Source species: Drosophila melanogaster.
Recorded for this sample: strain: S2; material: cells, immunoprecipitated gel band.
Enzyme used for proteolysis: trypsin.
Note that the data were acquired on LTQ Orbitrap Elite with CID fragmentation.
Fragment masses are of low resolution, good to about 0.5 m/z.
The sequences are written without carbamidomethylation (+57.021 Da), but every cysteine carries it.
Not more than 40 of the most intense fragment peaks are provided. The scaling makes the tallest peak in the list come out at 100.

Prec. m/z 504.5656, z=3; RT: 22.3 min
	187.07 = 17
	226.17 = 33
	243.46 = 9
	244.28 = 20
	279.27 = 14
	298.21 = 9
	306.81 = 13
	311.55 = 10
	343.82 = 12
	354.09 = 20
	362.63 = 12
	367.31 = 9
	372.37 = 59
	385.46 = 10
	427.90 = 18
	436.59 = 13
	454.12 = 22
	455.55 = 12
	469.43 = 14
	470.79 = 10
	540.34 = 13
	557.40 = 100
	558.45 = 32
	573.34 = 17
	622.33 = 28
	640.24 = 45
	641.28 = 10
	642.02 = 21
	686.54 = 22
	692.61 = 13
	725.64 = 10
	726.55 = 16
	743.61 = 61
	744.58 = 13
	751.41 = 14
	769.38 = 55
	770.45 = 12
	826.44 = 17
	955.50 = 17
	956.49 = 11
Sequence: (fo)-GGSHSWEGEANKPK (fair); GGS(fo)HSWEGEANKPK (speculative)
Too few site-determining ions to place the modification firmly.
Peak assignments (best match):
557.40  y5+
743.61  y7+
372.37  y3+
769.38  b7+
640.24  b6+
226.17  y2-H2O+
558.45  y5+ isotope
622.33  b6-H2O+
686.54  y6+
642.02  y11++
244.28  y2+
573.34  y10++
826.44  b8+
955.50  b9+
469.43  b9-H2O++ or y4-NH3+
279.27  y5++
751.41  b7-H2O+
744.58  y7+ isotope
770.45  b7+ isotope
343.82  y6++
956.49  b9+ isotope
641.28  b6+ isotope
385.46  b7++
367.31  b4+